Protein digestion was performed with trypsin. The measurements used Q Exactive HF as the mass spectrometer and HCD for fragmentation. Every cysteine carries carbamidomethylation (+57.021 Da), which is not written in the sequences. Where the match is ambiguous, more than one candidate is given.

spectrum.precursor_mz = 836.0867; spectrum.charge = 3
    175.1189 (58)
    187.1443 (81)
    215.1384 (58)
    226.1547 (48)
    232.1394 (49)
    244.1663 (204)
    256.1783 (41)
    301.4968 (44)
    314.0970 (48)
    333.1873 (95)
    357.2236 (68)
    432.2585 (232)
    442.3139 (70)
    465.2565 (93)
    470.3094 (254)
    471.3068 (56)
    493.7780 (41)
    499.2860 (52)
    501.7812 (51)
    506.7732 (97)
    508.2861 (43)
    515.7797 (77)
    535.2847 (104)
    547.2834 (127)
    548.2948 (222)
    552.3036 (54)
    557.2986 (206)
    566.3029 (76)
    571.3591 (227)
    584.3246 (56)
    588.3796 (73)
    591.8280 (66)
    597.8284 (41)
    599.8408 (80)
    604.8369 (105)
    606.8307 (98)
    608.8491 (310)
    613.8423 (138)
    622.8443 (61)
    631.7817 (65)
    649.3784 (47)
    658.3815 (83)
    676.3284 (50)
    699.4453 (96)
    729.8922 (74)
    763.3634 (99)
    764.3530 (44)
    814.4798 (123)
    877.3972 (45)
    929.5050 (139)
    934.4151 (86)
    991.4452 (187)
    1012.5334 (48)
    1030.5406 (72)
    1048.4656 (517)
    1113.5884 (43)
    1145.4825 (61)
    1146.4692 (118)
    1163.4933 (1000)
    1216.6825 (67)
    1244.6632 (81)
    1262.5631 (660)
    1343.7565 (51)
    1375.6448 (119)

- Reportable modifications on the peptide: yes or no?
  No modification to report.

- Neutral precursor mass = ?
  By the relation M = (m/z − 1.00728) × 3, M is 2505.238 Da.

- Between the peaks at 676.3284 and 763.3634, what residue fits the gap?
  The gap amounts to 87.0350; the matching residue is serine (S) at residue mass 87.0320.

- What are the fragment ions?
  175.1189 = y1 +R; 232.1394 = y2 +G; 333.1873 = y3 +T; 432.2585 = y4 +V; 547.2834 = y5 +D; 676.3284 = y6 +E; 763.3634 = y7 +S; 877.3972 = y8 +N; 934.4151 = y9 +G; 991.4452 = y10 +G; 1048.4656 = y11 +G; 1163.4933 = y12 +D; 1262.5631 = y13 +V; 631.7817 = y13++; 1375.6448 = y14 +I; 256.1783 = b2 +RV; 357.2236 = b3 +T; 470.3094 = b4 +I; 571.3591 = b5 +T; 699.4453 = b6 +K; 814.4798 = b7 +D; 929.5050 = b8 +D; 465.2565 = b8++; 1030.5406 = b9 +T; 515.7797 = b9++; 566.3029 = b10++ +T; 622.8443 = b11++ +I; 1343.7565 = b12 +V; 729.8922 = b13++ +D; 1145.4825 = y12-H2O; 1146.4692 = y12-NH3; 1012.5334 = b9-H2O; 506.7732 = b9-H2O++; 1113.5884 = b10-H2O; 557.2986 = b10-H2O++; 613.8423 = b11-H2O++; 442.3139 = a4; 187.1443 = internal TI-CO; 215.1384 = internal TI

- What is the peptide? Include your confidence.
  RVTITKDDTTIVDGGGNSEDVTGR - 0.99

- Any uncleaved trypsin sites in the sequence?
  Count: 2. Location: after R1 and K6.